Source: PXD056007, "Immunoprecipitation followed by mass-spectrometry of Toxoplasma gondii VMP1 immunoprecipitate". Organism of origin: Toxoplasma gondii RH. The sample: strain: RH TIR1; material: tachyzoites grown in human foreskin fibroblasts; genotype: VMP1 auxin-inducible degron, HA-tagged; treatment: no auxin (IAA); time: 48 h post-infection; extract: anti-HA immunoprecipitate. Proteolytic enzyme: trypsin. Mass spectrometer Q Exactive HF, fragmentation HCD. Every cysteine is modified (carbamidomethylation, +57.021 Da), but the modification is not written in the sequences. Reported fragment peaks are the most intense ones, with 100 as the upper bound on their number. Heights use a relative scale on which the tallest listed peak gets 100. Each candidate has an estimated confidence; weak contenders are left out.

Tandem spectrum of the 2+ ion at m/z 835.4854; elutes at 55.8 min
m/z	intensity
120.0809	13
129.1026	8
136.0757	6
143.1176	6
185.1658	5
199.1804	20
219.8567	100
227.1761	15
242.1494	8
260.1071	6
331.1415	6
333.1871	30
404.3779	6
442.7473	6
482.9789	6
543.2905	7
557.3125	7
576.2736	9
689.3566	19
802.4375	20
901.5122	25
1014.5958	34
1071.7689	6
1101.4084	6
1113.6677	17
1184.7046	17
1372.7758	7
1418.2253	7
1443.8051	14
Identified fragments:
- 1014.5958: y9
- 333.1871: y3
- 901.5122: y8
- 802.4375: y7
- 199.1804: a2
- 689.3566: y6
- 1113.6677: y10
- 1184.7046: y11
- 227.1761: b2
- 1443.8051: y14
- 576.2736: y5
- 242.1494: LQ internal
- 1372.7758: y13
- 557.3125: b6
- 260.1071: AGM internal
- 331.1415: AGMA internal
- 442.7473: y8-NH3++
Leading candidate: LLAGMAVLVLLQDGTR
Conf.: 99%
Calculated mass: 1668.9597 Da; Precursor mass error: -2.0 ppm; Intensity explained: 60%; Bond coverage: 10 of 15; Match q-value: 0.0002; Protein: IMC sub-compartment protein ISP1 (BN1205_073560, B9PKK4); Measured neutral mass: 1668.956 Da